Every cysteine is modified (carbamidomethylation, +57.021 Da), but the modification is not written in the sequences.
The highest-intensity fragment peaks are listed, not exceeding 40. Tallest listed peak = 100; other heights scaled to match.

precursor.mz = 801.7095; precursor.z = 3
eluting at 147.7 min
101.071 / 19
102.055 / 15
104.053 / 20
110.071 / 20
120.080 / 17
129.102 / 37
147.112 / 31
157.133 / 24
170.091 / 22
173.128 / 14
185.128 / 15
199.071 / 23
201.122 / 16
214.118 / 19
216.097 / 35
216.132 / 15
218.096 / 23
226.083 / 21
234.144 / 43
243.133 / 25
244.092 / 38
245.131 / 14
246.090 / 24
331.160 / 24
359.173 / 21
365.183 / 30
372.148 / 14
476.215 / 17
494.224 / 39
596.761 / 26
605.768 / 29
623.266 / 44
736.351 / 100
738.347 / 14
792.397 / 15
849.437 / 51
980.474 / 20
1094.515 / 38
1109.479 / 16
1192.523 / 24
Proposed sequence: NEQLAHVDSDTVNMILEEMSK [0.99]
Molecular formula: C99H163N27O38S2 | Precursor error: -1.1 ppm | Explained intensity: 91% | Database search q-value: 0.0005 | Residues the ladder does not order: N1-E2, L4-V7, D8-D10
Explained peaks: 101.071 [imm Q], 102.055 [imm E], 104.053 [imm M], 110.071 [imm H], 129.102 [y1-18], 147.112 [y1], 157.133 [int(LA-28)], 173.128 [int(TV-28)], 185.128 [int(LA)], 201.122 [int(TV)], 214.118 [int(VN)], 216.097 [a2], 216.132 [y2-18], 218.096 [int(NM-28)], 226.083 [b2-18], 234.144 [y2], 243.133 [int(LE)], 244.092 [b2], 245.131 [int(MI)], 246.090 [int(NM)], 359.173 [int(NMI)], 365.183 [y3], 372.148 [b3], 476.215 [y4-18], 494.224 [y4], 596.761 [b11-18^2], 605.768 [b11^2], 623.266 [y5], 736.351 [y6], 792.397 [b7], 849.437 [y7], 980.474 [y8], 1094.515 [y9], 1109.479 [b10], 1192.523 [b11-18]

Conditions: The peptides come from proteins digested with trypsin. Note that the data were acquired on Q Exactive with HCD fragmentation.